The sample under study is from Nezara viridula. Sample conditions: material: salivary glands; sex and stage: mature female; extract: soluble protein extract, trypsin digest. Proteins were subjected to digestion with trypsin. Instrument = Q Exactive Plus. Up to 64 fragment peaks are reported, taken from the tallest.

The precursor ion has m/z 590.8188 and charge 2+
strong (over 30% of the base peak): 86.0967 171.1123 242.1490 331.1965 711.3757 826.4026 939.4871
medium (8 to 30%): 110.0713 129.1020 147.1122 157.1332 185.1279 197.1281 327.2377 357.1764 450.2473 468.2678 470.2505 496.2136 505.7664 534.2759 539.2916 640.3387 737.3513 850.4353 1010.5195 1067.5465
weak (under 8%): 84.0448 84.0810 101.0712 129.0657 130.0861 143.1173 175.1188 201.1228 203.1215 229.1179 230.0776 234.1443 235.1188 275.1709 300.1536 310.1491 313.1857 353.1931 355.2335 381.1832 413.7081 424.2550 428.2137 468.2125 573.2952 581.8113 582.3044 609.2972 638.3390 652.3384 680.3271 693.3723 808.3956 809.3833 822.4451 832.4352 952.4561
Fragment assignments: 84.08 -> imm(K-NH3), 86.10 -> imm(L/I), 101.07 -> int GA-CO, 110.07 -> imm(H), 129.07 -> int GA, 129.10 -> y1-H2O, 130.09 -> y1-NH3, 143.12 -> a2, 147.11 -> y1, 157.13 -> int AL-CO, 171.11 -> b2, 185.13 -> int AL, 201.12 -> int LD-CO, 229.12 -> int LD, 234.14 -> y2, 235.12 -> int HP, 242.15 -> b3, 300.15 -> int ALD, 310.15 -> int TAH, 313.19 -> y3-H2O, 327.24 -> a4, 331.20 -> y3, 355.23 -> b4, 357.18 -> int GALD, 413.71 -> y8^2, 450.25 -> y4-H2O, 470.25 -> y9^2, 505.77 -> y10^2, 534.28 -> y11^2, 539.29 -> y5, 581.81 -> parent-H2O^2, 582.30 -> parent-NH3^2, 640.34 -> y6, 693.37 -> y7-H2O, 711.38 -> y7, 808.40 -> y8-H2O, 809.38 -> y8-NH3, 822.45 -> a9, 826.40 -> y8, 832.44 -> b9-H2O, 850.44 -> b9, 939.49 -> y9, 1010.52 -> y10, 1067.55 -> y11
Putative peptide: LGALDATAHPSK
How sure: very high, 99%
Mods: none | Chemical formula: C51H85N15O17 | Calculated monoisotopic mass: 1179.6248 Da | Precursor error: -1.5 ppm | Share of listed intensity explained: 88% | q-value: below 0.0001 | Protein: protein disulfide-isomerase (NEZAVI_LOCUS14255, A0A9P0HP00) | Location: 199-210 | Organism: Nezara viridula | Residues the ladder does not order: A8-H9